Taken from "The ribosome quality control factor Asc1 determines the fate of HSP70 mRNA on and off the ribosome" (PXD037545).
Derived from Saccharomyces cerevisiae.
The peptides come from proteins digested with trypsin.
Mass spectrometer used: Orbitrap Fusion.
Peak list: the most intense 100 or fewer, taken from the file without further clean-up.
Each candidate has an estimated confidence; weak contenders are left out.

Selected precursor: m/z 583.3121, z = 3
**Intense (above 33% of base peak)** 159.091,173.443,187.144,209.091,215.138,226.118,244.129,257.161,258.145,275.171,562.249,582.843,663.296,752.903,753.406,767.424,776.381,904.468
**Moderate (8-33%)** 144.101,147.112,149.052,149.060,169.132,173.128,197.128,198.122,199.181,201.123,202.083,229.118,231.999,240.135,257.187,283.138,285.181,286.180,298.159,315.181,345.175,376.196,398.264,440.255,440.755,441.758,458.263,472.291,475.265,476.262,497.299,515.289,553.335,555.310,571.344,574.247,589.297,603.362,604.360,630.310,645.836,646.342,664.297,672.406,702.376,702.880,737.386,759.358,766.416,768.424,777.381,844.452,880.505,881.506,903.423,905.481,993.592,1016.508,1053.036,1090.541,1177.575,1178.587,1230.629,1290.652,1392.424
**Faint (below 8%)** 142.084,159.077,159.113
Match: DKTLISWKLTGDDQK [0.99]
Precursor error: -0.4 ppm
Share of listed intensity explained: 61%
Backbone bonds with an ion: 11 of 14
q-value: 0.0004
Taxon: Saccharomyces cerevisiae
Order not fixed by the main ion series: D1-K2, G11-D13
Explained peaks: 147.11 is y1 | 159.08 is int. TG | 159.09 is immonium W | 173.13 is int. IS-CO | 187.14 is int. TL-CO | 197.13 is int. TL-H2O | 201.12 is int. IS | 215.14 is int. TL | 226.12 is b2-H2O | 244.13 is b2 | 257.16 is y2-H2O | 258.15 is y2-NH3 | 275.17 is y2 | 286.18 is b5++ | 315.18 is int. WK | 345.18 is b3 | 440.26 is b4-H2O | 458.26 is b4 | 553.34 is b5-H2O | 562.25 is y5 | 571.34 is b5 | 589.30 is y10++ | 645.84 is y11++ | 646.34 is y11++ M+1 | 663.30 is y6 | 664.30 is y6 M+1 | 702.38 is y12++ | 702.88 is y12++ M+1 | 737.39 is b13++ | 752.90 is y13++ | 753.41 is y13++ M+1 | 759.36 is y7-NH3 | 776.38 is y7 | 777.38 is y7 M+1 | 844.45 is b7 | 904.47 is y8 | 1090.54 is y9 | 1177.58 is y10 | 1178.59 is y10 M+1 | 1290.65 is y11